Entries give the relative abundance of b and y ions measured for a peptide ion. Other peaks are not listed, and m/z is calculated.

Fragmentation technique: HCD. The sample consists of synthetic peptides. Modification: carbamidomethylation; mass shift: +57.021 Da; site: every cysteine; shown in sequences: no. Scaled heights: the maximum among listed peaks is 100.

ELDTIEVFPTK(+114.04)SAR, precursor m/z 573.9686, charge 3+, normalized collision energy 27
175.119   3.0 y(1); 243.134   17.0 b(2); 246.156   2.0 y(2)
288.167   1.0 y(4)++; 333.188   7.0 y(3); 338.690   3.0 y(5)++
387.217   85.0 y(6)++; 459.209   14.0 b(4); 460.751   44.0 y(7)++
510.285   5.0 y(8)++; 572.293   3.0 b(5); 574.807   20.0 y(9)++
575.326   14.0 y(4); 631.349   13.0 y(10)++; 676.374   12.0 y(5)
681.872   5.0 y(11)++; 701.335   5.0 b(6); 739.386   10.0 y(12)++
773.426   100.0 y(6); 800.404   4.0 b(7); 920.495   37.0 y(7)
1019.563   12.0 y(8); 1148.606   8.0 y(9)

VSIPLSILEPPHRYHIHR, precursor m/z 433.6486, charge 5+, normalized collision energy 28
175.119   9.0 y(1); 187.108   2.0 b(2); 300.192   2.0 b(3)
312.178   2.0 y(2); 340.186   2.0 y(7)+++; 372.537   7.0 y(8)+++
397.245   11.0 b(4); 404.888   49.0 y(9)+++; 425.262   1.0 y(3)
441.246   2.0 y(6)++; 485.597   3.0 y(11)+++; 509.776   5.0 y(7)++
523.292   2.0 y(12)+++; 558.302   24.0 y(8)++; 562.321   1.0 y(4)
597.361   1.0 b(6); 606.828   100.0 y(9)++; 671.350   18.0 y(10)++
725.384   1.0 y(5); 727.892   34.0 y(11)++; 784.434   1.0 y(12)++
827.950   4.0 y(13)++

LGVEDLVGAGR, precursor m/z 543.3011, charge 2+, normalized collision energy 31
171.113   26.0 b(2); 175.119   17.0 y(1); 232.140   8.0 y(2)
270.181   18.0 b(3); 303.178   6.0 y(3); 360.199   75.0 y(4)
399.224   10.0 b(4); 408.714   4.0 y(8)++; 458.248   5.0 y(9)++
459.267   69.0 y(5); 514.251   14.0 b(5); 572.352   39.0 y(6)
627.335   7.0 b(6); 687.378   78.0 y(7); 726.403   2.0 b(7)
816.421   100.0 y(8); 915.489   16.0 y(9); 972.511   54.0 y(10)

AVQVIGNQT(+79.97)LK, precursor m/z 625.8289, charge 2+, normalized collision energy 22
147.113   8.0 y(1); 171.113   13.0 b(2); 260.197   4.0 y(2)
299.171   53.0 b(3); 398.240   57.0 b(4); 427.213   4.0 y(7)++
441.211   2.0 y(3); 511.324   30.0 b(5); 540.776   52.0 y(9)++
568.345   7.0 b(6); 569.269   5.0 y(4); 683.312   13.0 y(5)
740.334   100.0 y(6); 810.447   3.0 b(8); 853.418   73.0 y(7)
952.486   50.0 y(8); 1080.545   8.0 y(9)

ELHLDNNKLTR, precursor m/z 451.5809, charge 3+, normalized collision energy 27
175.119   13.1 y(1); 195.129   2.4 y(3)++; 243.134   6.0 b(2)
259.176   7.1 y(4)++; 276.167   33.3 y(2); 316.198   7.1 y(5)++
373.219   33.3 y(6)++; 380.193   17.9 b(3); 389.251   100.0 y(3)
430.733   32.2 y(7)++; 487.275   69.1 y(8)++; 493.277   2.4 b(4)
517.346   15.5 y(4); 555.804   76.2 y(9)++; 608.304   6.0 b(5)
612.346   2.4 y(10)++; 631.389   2.4 y(5); 722.347   4.8 b(6)
745.432   2.4 y(6); 836.390   3.6 b(7); 860.458   7.1 y(7)
973.543   3.6 y(8)

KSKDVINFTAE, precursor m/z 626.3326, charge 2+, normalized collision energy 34
148.060   92.0 y(1); 216.134   12.0 b(2); 219.098   100.0 y(2)
320.145   18.0 y(3); 336.208   2.0 b(6)++; 344.229   8.0 b(3)
393.229   5.0 b(7)++; 459.256   10.0 b(4); 466.764   9.0 b(8)++
517.287   11.0 b(9)++; 552.806   9.0 b(10)++; 558.325   28.0 b(5)
671.409   31.0 b(6); 785.452   23.0 b(7); 932.520   20.0 b(8)
1033.568   16.0 b(9); 1104.605   6.0 b(10)

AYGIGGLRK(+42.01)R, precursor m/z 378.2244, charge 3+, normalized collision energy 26
175.119   1.0 y(1); 235.108   3.0 b(2); 364.730   5.0 y(6)++
421.272   4.0 y(7)++; 449.783   100.0 y(8)++; 531.314   20.0 y(9)++

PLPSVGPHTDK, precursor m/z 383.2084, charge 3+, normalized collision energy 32
147.113   30.0 y(1); 211.144   43.0 b(2); 250.627   2.0 y(4)++
262.140   14.0 y(2); 299.153   2.0 y(5)++; 327.664   6.0 y(6)++
363.187   22.0 y(3); 377.198   6.0 y(7)++; 420.714   6.0 y(8)++
469.241   38.0 y(9)++; 500.246   24.0 y(4); 501.256   5.0 b(10)++
597.299   30.0 y(5); 654.321   78.0 y(6); 753.389   46.0 y(7)
840.421   100.0 y(8); 937.474   4.0 y(9)

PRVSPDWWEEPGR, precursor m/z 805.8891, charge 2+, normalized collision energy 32
175.119   23.1 y(1); 254.161   23.1 b(2); 329.193   100.0 y(3)
458.236   23.1 y(4); 652.341   100.0 b(6); 959.437   76.9 y(7)
1153.542   23.1 b(9); 1171.517   15.4 y(9); 1258.549   15.4 y(10)
1282.585   46.1 b(10); 1357.617   23.1 y(11)

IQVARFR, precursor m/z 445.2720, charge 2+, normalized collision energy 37
175.119   77.8 y(1); 242.150   100.0 b(2); 275.166   7.9 y(4)++
322.187   38.1 y(2); 324.701   20.6 y(5)++; 341.218   12.7 b(3)
388.730   96.8 y(6)++; 412.255   1.6 b(4); 478.288   4.8 y(3)
549.326   28.6 y(4); 568.357   23.8 b(5); 648.394   55.6 y(5)
715.425   4.8 b(6); 776.453   28.6 y(6)

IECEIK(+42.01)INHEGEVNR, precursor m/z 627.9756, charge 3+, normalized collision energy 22
243.134   21.0 b(2); 403.165   5.0 b(3); 420.702   1.0 y(7)++
477.723   4.0 y(8)++; 532.207   2.0 b(4); 534.265   5.0 y(9)++
574.294   2.0 y(5); 619.318   16.0 y(10)++; 645.291   2.0 b(5)
675.860   13.0 y(11)++; 703.337   1.0 y(6); 740.381   15.0 y(12)++
815.397   1.0 b(6); 820.396   100.0 y(13)++; 884.918   24.0 y(14)++

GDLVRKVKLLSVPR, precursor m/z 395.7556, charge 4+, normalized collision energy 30
136.589   7.0 y(2)++; 173.056   11.0 b(2); 175.119   21.0 y(1)
186.124   1.0 y(3)++; 272.172   100.0 y(2); 286.140   4.0 b(3)
371.240   12.0 y(3); 399.271   3.0 y(10)+++; 406.771   3.0 y(7)++
432.294   15.0 y(11)+++; 448.787   2.0 b(8)++; 458.272   56.0 y(4)
469.989   42.0 y(12)+++; 505.329   4.0 b(9)++; 508.331   15.0 y(13)+++
520.353   4.0 y(9)++; 541.309   3.0 b(5); 561.872   4.0 b(10)++
571.356   27.0 y(5); 605.388   26.0 b(11)++; 647.938   3.0 y(11)++
684.440   9.0 y(6); 768.473   2.0 b(7)